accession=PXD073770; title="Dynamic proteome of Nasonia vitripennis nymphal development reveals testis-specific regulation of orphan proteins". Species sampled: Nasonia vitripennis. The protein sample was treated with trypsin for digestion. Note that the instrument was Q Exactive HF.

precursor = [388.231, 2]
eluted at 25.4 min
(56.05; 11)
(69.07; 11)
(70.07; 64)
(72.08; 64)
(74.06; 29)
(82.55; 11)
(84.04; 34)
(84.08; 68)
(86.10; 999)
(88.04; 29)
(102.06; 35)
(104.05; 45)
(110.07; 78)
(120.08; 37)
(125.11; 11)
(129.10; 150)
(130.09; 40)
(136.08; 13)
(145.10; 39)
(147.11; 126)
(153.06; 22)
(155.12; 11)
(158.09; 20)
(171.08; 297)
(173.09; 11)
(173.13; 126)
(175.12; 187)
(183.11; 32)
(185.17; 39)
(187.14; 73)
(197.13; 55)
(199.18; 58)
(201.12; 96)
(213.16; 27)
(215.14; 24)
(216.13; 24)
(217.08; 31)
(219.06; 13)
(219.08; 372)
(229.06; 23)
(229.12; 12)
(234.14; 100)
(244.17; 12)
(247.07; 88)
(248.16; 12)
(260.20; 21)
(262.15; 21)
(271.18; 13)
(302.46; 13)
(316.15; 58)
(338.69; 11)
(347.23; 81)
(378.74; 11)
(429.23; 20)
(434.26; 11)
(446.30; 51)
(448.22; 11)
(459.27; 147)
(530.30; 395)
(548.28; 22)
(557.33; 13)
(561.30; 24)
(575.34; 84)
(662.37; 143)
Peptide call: LSEVLSK
Est. probability: 98%
Elemental formula: C34H62N8O12
Matched intensity: 52%
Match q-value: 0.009
Annotation:
| m/z | ion |
|---|---|
| 147.11 | y1 |
| 234.14 | y2 |
| 347.23 | y3 |
| 446.30 | y4 |
| 575.34 | y5 |
| 662.37 | y6 |
| 201.12 | b2 |
| 429.23 | b4 |
| 129.10 | y1-H2O |
| 130.09 | y1-NH3 |
| 216.13 | y2-H2O |
| 215.14 | y4-NH3++ |
| 557.33 | y5-H2O |
| 183.11 | b2-H2O |
| 173.13 | a2 |
| 185.17 | VL-CO internal |
| 213.16 | VL internal |
| 217.08 | SE internal |
| 229.12 | EV internal |
| 316.15 | SEV internal |
| 72.08 | imm. V |
| 84.04 | imm. E-H2O |
| 84.08 | imm. K-NH3 |
| 86.10 | imm. L/I |
| 102.06 | imm. E |